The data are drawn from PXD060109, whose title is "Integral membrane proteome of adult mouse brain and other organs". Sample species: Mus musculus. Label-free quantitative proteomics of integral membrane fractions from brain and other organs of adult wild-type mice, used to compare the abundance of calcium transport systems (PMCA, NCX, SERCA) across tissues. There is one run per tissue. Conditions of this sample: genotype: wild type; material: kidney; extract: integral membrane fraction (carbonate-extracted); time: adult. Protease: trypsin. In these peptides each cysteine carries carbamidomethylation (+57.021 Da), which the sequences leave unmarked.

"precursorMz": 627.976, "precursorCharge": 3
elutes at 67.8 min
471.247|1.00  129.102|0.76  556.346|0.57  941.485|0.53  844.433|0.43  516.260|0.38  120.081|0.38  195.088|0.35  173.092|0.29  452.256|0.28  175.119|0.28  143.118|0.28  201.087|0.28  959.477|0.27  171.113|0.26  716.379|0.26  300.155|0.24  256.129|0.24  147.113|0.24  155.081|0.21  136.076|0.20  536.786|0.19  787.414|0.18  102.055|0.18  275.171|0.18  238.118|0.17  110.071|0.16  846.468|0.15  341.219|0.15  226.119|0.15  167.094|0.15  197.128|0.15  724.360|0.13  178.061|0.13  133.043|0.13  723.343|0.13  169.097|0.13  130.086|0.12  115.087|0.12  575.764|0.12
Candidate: AEPSALGGGGGSPGACPALGAK [high, 90%]
Elemental formula: C78H128N24O28S; Backbone bonds with an ion: 8 of 21; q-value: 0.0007; Protein: Reticulon-3 (Rtn3, Q9ES97); Cleavage: one end was not made by the enzyme
Identified fragments: 102.055 (immonium E); 129.102 (y1-H2O); 130.086 (y1-NH3); 133.043 (immonium C(cam)); 147.113 (y1); 173.092 (a2); 201.087 (b2); 226.119 (int(PGA)); 238.118 (int(PSA-H2O)); 256.129 (int(PSA)); 275.171 (y3); 471.247 (y10^2); 556.346 (y6); 716.379 (y7); 787.414 (y8); 844.433 (y9); 941.485 (y10)